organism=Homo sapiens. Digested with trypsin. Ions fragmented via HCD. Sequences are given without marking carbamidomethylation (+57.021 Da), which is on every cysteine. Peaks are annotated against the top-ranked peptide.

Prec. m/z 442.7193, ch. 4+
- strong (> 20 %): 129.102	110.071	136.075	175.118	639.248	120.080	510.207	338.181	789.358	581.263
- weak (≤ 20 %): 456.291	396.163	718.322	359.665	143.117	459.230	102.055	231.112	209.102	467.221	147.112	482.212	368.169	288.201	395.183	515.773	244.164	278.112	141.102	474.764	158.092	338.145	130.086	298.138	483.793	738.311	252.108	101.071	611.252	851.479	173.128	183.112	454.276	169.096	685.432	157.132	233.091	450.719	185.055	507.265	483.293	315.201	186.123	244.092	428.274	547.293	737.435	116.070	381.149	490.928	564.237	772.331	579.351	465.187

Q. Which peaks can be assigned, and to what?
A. immonium Q 101.071, immonium E 102.055, immonium H 110.071, immonium F 120.080, immonium Y 136.075, y(1)-NH3 158.092, y(1) 175.118, internal-AH 209.102, a(2) 231.112, internal-NE 244.092, internal-HN 252.108, y(2) 338.181, y(5)(2+) 359.665, a(3) 368.169, internal-HNE 381.149, y(6)(2+) 395.183, b(3) 396.163, y(7)-NH3(2+) 450.719, y(7)(2+) 459.230, y(3) 467.221, a(4) 482.212, b(4) 510.207, y(8)(2+) 515.773, y(4)-NH3 564.237, y(4) 581.263, a(5) 611.252, b(5) 639.248, y(5) 718.322, b(6) 738.311, y(6)-NH3 772.331, y(6) 789.358

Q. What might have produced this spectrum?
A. (-17.03)-QFHNEVLKAHNEYR (high, 99%)

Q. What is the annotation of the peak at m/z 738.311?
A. m/z 738.311 is identified as b(6), representing the first 6 residues (QFHNEV), charge 1+.

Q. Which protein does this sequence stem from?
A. Golgi-associated plant pathogenesis-related protein 1 (GLIPR2, Q9H4G4), residues 8 to 21.

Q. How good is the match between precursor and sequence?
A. Using the theoretical m/z of 442.7195, one obtains an error of -0.4 ppm.

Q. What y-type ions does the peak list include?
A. y1, y2, y3, y4, y5, y6, y7 and y8.